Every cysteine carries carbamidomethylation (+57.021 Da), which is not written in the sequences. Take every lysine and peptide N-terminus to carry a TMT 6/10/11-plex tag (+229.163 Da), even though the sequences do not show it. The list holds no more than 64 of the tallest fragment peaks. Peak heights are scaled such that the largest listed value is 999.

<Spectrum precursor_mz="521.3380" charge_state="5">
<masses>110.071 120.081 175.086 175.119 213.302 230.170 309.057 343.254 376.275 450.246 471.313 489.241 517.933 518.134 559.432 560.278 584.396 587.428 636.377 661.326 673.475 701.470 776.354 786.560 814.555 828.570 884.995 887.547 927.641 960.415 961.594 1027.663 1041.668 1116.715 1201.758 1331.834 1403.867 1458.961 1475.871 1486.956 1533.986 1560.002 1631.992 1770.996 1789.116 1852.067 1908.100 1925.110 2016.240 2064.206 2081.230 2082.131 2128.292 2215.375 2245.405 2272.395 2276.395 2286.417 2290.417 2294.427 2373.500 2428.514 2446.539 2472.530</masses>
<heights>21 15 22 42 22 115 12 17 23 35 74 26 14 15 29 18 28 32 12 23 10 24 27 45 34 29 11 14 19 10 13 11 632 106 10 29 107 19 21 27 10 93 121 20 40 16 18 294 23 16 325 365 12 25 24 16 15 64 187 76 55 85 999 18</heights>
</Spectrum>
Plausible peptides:
#1 KNILDSKPTANKK: 90%
Chemical formula: C103[13C]20H213N24[15N]5O30; Calculated monoisotopic mass: 2601.6556 Da; Share of listed intensity explained: 12%; Backbone bonds with an ion: 6 of 12; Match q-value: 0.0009; Protein match: Coronin-1C (CORO1C, Q9ULV4); Protein positions: 407-419; Organism: Homo sapiens; Neutral mass: 2601.654 Da
Peak annotations: 230.170 [intact tag], 376.275 [y1+], 517.933 [parent-NH3^5], 518.134 [parent-NH3^5 isotope], 559.432 [a1+], 587.428 [b1+], 673.475 [a2+], 701.470 [b2+], 786.560 [a3+], 814.555 [b3+], 927.641 [b4+], 1116.715 [y6+], 1458.961 [a7+], 1486.956 [b7+], 1789.116 [y10+], 2016.240 [y12+]

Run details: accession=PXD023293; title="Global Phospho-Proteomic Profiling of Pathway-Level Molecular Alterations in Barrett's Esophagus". This one is from Homo sapiens. Recorded for this sample: material: esophageal biopsy; multiplexed: Barrett's esophagus, paired adjacent normal and non-Barrett's control biopsies. Proteins were digested with trypsin. Instrument of acquisition: Q Exactive HF-X. Where isotope peaks gave a fragment's charge, it was converted to its singly charged m/z.